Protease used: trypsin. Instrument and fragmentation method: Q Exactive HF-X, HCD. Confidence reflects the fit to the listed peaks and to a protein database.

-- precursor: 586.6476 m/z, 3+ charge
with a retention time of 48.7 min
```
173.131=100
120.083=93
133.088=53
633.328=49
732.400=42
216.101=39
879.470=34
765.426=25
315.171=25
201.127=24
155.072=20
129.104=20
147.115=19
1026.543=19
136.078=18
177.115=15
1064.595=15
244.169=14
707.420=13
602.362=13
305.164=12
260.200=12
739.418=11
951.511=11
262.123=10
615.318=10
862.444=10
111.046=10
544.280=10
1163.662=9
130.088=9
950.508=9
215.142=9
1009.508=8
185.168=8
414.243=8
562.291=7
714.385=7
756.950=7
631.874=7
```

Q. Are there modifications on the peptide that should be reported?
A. None to report.

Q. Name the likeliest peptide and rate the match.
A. KATSSSAVFNYNDILK
ID confidence: 99%

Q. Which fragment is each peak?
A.
120.083	Imm-F
129.104	y1-H2O
130.088	y1-NH3
136.078	Imm-Y
147.115	y1
260.200	y2
262.123	internal-FN
544.280	b6-H2O
562.291	b6
602.362	y5
615.318	b7-H2O
633.328	b7
714.385	b8-H2O
732.400	b8
765.426	y6
862.444	b9-NH3
879.470	b9
1009.508	y8-NH3
1026.543	y8

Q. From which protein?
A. LytR family transcriptional regulator (CNY62_05840, A0A1D2L3G1, Brochothrix thermosphacta), residues 229 to 244.

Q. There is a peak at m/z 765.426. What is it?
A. m/z 765.426 is assigned as y6, that is, the last 6 residues (YNDILK), charge 1+.

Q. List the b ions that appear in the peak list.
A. b6, b7, b8 and b9.

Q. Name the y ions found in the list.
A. y1, y2, y5, y6 and y8.